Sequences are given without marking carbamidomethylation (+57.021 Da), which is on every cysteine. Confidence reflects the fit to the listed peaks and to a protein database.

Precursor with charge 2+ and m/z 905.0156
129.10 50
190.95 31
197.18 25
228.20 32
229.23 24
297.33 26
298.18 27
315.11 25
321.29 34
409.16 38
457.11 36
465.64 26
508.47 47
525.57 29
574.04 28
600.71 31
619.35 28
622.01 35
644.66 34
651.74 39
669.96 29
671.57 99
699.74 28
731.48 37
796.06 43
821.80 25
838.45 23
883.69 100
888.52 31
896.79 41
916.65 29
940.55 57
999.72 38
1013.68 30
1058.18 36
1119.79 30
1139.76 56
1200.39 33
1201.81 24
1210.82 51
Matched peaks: -
Rank 1: unidentified
Neutral mass: 1808.017 Da

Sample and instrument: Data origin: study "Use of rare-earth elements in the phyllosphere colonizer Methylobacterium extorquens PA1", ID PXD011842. Species: Methylorubrum extorquens PA1. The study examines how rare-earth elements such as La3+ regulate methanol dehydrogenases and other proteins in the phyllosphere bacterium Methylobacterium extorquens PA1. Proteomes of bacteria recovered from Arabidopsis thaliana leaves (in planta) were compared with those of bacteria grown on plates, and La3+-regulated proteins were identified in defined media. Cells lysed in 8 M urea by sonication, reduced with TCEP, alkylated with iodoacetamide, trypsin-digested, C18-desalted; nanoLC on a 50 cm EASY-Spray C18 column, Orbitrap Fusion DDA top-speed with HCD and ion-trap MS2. The peptides come from proteins digested with trypsin. Instrument and fragmentation method: Orbitrap Fusion, HCD. Fragments were measured at unit resolution, so match them within 0.5 m/z.